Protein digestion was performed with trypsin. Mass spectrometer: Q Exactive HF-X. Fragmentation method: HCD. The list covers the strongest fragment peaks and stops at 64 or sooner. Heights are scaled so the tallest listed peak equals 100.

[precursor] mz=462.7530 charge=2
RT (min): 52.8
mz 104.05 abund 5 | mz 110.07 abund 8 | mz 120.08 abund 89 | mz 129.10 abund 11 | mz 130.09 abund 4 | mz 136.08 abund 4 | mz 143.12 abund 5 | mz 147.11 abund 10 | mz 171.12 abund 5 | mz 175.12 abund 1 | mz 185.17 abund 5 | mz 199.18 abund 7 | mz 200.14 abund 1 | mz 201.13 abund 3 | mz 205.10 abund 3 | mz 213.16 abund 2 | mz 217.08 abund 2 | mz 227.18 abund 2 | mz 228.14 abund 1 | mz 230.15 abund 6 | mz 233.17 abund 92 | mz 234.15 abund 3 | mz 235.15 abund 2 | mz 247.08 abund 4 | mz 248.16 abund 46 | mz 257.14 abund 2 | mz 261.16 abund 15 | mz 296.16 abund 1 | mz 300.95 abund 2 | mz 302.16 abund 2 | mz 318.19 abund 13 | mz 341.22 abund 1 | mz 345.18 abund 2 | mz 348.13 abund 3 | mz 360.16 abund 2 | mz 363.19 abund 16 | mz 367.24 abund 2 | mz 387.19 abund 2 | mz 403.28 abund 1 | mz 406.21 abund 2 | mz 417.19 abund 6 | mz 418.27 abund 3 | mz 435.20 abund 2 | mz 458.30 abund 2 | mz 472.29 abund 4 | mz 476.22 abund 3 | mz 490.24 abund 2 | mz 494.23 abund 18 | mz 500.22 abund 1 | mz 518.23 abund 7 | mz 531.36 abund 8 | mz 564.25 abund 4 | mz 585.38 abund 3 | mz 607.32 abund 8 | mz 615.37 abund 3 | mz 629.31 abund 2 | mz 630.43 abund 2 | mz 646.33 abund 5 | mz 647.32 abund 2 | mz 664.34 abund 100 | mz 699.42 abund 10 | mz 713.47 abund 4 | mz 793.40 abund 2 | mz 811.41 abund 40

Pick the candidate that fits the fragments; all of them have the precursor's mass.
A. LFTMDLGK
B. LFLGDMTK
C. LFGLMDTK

It's C: LFGLMDTK. A count of matched b and y ions gives 5 for A, 7 for B and 10 for C.

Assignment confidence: 99%
Matched peaks: immonium M = 104.05, immonium F = 120.08, y1-18 = 129.10, y1-17 = 130.09, internal GL-28 = 143.12, y1 = 147.11, internal GL = 171.12, internal FG = 205.10, internal DT = 217.08, y2-18 = 230.15, a2 = 233.17, internal MD = 247.08, y2 = 248.16, b2 = 261.16, internal GLM = 302.16, b3 = 318.19, y3-18 = 345.18, internal MDT = 348.13, internal LMD = 360.16, y3 = 363.19, y7^2+ = 406.21, internal GLMD = 417.19, y4-18 = 476.22, y4 = 494.23, y5 = 607.32, y6-18 = 646.33, y6-17 = 647.32, y6 = 664.34, y7-18 = 793.40, y7 = 811.41